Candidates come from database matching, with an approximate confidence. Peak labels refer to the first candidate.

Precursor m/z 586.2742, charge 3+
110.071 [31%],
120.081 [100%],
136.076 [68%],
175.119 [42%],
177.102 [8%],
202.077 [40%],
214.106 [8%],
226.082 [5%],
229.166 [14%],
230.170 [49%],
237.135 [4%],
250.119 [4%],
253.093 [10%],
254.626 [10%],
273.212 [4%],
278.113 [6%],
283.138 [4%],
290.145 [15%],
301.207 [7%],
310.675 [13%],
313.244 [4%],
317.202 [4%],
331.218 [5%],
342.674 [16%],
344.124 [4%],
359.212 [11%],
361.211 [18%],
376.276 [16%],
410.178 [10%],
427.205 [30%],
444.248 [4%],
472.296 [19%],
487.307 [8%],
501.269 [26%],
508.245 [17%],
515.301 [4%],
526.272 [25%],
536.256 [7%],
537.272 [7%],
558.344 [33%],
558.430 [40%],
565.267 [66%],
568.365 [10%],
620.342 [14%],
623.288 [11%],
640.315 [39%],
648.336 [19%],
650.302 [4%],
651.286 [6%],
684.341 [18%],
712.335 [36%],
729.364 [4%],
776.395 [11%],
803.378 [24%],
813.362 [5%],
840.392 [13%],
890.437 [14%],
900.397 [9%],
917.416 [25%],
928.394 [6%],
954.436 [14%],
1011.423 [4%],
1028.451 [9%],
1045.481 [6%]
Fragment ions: imm. H = 110.07; imm. F = 120.08; imm. Y = 136.08; y1 = 175.12; y3^2 = 214.11; tag ion = 230.17; internal-VH = 237.14; internal-NY-28 = 250.12; internal-HD = 253.09; internal-NY = 278.11; y2 = 290.15; b1 = 361.21; y3-17 = 410.18; y3 = 427.21; b2-64 = 444.25; b3-64 = 501.27; b2 = 508.25; y4 = 526.27; a3 = 537.27; b3 = 565.27; y5-17 = 623.29; y5 = 640.32; b4-64 = 648.34; a4 = 684.34; b4 = 712.34; b5-64 = 776.40; y6 = 803.38; b5 = 840.39; b6-64 = 890.44; y7-17 = 900.40; y7 = 917.42; b6 = 954.44; y8-17 = 1028.45; y8 = 1045.48
Top hit: [TMT6plex]-MM[Oxidation]GFQNYNVHDR
Posterior probability: 0.98
Modifications: a TMT 6/10/11-plex tag on the N-terminus and oxidation on M2 | Molecular formula: C72[13C]4H114N21[15N]O22S2 | Calculated mass: 1755.8024 Da | Error: -0.9 ppm | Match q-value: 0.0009 | Measured neutral mass: 1755.801 Da | Specificity: one end was not made by the enzyme

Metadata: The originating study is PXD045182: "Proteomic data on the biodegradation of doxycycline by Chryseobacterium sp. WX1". The biological source of the sample is Chryseobacterium sp. P567. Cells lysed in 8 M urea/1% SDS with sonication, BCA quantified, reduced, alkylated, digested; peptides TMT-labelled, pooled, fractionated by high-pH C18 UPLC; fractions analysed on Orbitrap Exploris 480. Conditions of this sample: strain: WX1; material: cells; time: 24 h; medium: doxycycline degradation medium. The proteins were cleaved with trypsin. Mass spectrometer: Orbitrap Exploris 480. Fragmentation method: HCD.